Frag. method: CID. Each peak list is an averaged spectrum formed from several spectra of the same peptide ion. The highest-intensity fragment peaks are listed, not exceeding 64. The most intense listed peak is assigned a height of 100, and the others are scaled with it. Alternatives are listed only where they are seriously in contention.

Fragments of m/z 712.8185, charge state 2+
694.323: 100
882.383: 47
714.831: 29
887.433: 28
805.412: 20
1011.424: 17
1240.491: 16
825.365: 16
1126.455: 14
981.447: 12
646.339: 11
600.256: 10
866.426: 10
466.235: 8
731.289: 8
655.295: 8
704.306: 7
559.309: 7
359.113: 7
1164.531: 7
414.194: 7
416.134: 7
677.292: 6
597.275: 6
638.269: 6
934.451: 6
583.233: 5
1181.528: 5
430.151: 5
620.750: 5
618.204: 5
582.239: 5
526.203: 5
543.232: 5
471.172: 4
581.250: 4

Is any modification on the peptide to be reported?
No, none to report.

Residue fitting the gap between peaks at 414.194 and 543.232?
Gap of 129.038 observed, consistent with residue mass 129.043 for glutamate (E).

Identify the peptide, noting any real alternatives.
AINDEGMPMYQR (99%)

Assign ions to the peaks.
- 466.235: y3
- 597.275: y4
- 694.323: y5
- 825.365: y6
- 882.383: y7
- 1011.424: y8
- 1126.455: y9
- 1240.491: y10
- 620.750: y10^2+
- 677.292: y11^2+
- 414.194: b4
- 543.232: b5
- 600.256: b6
- 731.289: b7
- 526.203: b5-NH3
- 582.239: b6-H2O
- 583.233: b6-NH3
- 704.306: parent-NH3^2+
- 359.113: internal NDE
- 416.134: internal NDEG

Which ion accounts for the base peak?
The m/z 694.323 peak is y5, meaning the last 5 residues (PMYQR), charge 1+.

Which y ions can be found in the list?
y3, y4, y5, y6, y7, y8, y9, y10 and y11.